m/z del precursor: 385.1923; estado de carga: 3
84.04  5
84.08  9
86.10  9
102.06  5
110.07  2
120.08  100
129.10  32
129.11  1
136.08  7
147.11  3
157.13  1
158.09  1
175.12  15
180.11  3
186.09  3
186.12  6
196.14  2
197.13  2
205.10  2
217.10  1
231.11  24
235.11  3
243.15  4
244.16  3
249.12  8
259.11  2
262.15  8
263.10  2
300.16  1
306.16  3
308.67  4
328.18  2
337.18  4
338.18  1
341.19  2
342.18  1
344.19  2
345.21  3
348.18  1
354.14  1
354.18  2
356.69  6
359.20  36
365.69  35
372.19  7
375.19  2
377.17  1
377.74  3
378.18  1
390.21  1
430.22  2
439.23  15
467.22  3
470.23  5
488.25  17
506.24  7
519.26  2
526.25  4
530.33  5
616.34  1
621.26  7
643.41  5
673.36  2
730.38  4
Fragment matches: 175.12 = y1 +R, 262.15 = y2 +S, 359.20 = y3 +P, 180.11 = y3^2, 488.25 = y4 +E, 616.34 = y5 +K, 308.67 = y5^2, 673.36 = y6 +G, 337.18 = y6^2, 730.38 = y7 +G, 365.69 = y7^2, 439.23 = y8^2 +F, 158.09 = y1-17, 341.19 = y3-18, 342.18 = y3-17, 470.23 = y4-18, 300.16 = y5-17^2, 328.18 = y6-18^2, 356.69 = y7-18^2, 430.22 = y8-18^2, 259.11 = b2-18, 102.06 = a1, 249.12 = a2, 186.12 = int(GK), 205.10 = int(FG), 243.15 = int(GGK), 372.19 = int(GGKE), 390.21 = int(FGGK), 84.04 = E-18 immonium, 84.08 = K-17 immonium, 120.08 = F immonium, 129.11 = R immonium
Sequences that fit:
1) EFFGGKEPSR, 99%
Modifications: none
Monoisotopic mass: 1152.5564 Da
Intensity explained: 68%
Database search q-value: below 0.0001
From protein: Delta-aminolevulinic acid dehydratase (100120866, A0A7M7G5S9)
Position in protein: 683-692
Measured neutral mass: 1152.555 Da
Order taken from the database: E1-F2

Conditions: Species: Nasonia vitripennis. The protease here was trypsin. Instrument: Q Exactive HF.